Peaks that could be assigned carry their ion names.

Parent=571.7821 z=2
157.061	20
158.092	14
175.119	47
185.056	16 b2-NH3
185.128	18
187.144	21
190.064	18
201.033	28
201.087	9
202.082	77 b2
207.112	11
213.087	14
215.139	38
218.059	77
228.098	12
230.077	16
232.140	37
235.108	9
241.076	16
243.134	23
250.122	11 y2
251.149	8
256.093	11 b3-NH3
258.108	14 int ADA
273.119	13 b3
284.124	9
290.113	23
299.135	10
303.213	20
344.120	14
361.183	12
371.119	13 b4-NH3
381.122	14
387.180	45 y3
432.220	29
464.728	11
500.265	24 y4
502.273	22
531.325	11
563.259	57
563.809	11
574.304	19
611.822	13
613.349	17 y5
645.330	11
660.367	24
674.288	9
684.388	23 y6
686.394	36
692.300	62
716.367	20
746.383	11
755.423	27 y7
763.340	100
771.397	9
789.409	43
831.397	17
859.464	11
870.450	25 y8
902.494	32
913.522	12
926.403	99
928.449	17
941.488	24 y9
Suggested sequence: SNADAALLHCK, probability 0.99
Mods: none
Molecular formula: C47H79N15O16S
Calculated mass: 1141.5550 Da
Mass error: -4.7 ppm
Share of listed intensity explained: 22%
Backbone bonds with an ion: 8 of 10
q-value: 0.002
Protein match: Acetyl-coenzyme A synthetase (acs, Q5LSF5)
Location: 206-216
Order taken from the database: S1-N2, C10-K11

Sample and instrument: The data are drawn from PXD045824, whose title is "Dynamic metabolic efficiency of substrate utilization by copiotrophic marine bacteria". Species listed for the study: Alteromonas macleodii and Ruegeria pomeroyi DSS-3. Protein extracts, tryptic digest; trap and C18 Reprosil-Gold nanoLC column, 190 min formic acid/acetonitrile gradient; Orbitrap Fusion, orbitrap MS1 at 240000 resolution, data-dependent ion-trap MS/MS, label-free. Experimental condition: strain: DSS-3; material: cells; medium: glucose + acetate. Proteolysis was carried out with trypsin. The instrument was Orbitrap Fusion.